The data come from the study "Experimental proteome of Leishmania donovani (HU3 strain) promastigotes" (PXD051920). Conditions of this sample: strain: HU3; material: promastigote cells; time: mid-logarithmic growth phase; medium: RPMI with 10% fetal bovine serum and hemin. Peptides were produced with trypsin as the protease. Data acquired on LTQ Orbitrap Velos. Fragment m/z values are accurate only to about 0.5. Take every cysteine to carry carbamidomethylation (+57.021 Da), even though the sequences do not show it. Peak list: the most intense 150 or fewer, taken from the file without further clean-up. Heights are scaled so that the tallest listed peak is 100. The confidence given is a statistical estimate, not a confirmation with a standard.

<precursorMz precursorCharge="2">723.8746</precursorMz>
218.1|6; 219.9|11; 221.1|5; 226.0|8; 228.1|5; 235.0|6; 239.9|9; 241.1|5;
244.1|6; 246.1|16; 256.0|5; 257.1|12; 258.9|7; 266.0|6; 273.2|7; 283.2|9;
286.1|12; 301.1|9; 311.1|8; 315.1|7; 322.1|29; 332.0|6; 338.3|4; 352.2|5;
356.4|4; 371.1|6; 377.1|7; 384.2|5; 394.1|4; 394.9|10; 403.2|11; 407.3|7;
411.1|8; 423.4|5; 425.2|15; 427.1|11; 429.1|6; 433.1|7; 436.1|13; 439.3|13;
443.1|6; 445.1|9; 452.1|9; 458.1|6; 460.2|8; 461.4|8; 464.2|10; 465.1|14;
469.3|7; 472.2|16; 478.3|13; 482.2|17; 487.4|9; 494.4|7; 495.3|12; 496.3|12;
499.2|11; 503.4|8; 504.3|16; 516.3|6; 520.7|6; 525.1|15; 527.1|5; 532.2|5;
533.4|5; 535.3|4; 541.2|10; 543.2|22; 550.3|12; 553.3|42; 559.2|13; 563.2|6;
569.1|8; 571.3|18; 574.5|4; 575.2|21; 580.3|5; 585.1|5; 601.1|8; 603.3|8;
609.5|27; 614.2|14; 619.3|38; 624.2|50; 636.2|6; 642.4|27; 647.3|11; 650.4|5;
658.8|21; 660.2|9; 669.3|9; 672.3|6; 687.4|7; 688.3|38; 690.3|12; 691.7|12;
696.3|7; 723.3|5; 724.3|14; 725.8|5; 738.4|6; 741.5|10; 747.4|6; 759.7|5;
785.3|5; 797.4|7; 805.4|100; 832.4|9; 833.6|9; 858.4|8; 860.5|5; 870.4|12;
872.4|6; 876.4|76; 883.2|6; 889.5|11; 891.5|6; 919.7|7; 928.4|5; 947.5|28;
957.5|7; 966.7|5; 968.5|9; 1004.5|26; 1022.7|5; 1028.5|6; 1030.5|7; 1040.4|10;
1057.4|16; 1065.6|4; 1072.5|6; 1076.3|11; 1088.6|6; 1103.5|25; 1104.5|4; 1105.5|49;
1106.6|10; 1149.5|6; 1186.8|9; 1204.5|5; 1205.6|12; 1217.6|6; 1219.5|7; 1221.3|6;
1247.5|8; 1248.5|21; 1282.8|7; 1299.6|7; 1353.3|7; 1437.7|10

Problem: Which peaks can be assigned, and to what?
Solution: y2 +VK (246.1) | y4 +EE (504.3) | y5 +D (619.3) | y7 +VS (805.4) | y7 2+ (403.2) | y8 +A (876.4) | y9 +A (947.5) | y10 +G (1004.5) | y11 +T (1105.5) | b6 (571.3) | b7 +A (642.4) | b8 +V (741.5) | b11 +SDE (1072.5) | y2-H2O (228.1) | y6-H2O (688.3) | y8-H2O (858.4) | y13-H2O (1299.6) | b4-H2O (425.2) | b5-H2O (482.2) | a5 (472.2) | a6 (543.2) | b6-H2O or y11 2+ (553.3) | y11 isotope (1106.6)

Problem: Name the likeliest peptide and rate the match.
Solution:
#1 EIVTGAAVSDEEVK [near certain, 99%]

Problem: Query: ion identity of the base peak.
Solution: m/z 805.4 is y7: the last 7 residues (VSDEEVK), charge 1+.

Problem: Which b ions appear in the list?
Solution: b6, b7, b8 and b11.